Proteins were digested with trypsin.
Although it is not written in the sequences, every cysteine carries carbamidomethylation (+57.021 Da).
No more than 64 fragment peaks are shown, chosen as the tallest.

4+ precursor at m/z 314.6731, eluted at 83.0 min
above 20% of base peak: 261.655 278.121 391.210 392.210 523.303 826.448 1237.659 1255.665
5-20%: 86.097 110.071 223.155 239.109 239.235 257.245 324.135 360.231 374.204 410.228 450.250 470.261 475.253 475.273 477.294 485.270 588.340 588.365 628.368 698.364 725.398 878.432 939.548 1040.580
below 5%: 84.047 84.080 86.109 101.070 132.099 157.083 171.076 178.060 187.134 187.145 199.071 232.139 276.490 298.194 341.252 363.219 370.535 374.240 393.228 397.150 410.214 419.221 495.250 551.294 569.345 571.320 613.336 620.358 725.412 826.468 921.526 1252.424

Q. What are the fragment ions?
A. 360.231 y3 +GRK; 588.340 y5 +ID; 725.412 y6 +H; 826.448 y7 +T; 939.548 y8 +I; 1040.580 y9 +T; 391.210 b7++; 370.535 b10+++ +DGR; 571.320 y5-NH3; 921.526 y8-H2O; 199.071 b2-NH3; 878.432 b8-H2O; 101.070 a1; 1255.665 precursor; 84.080 imm K-NH3; 86.097 imm L/I; 110.071 imm H

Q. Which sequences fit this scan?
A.
1. QSTITHIDGRK | 99%

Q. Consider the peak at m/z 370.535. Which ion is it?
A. The m/z 370.535 peak is b10+++, meaning the first 10 residues (QSTITHIDGR), charge 3+.

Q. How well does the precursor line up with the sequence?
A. Compared with the calculated m/z (314.6743), the error amounts to -3.8 ppm.

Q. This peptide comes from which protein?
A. Large ribosomal subunit protein uL18 (rplR, P56043, Helicobacter pylori), residues 53 to 63.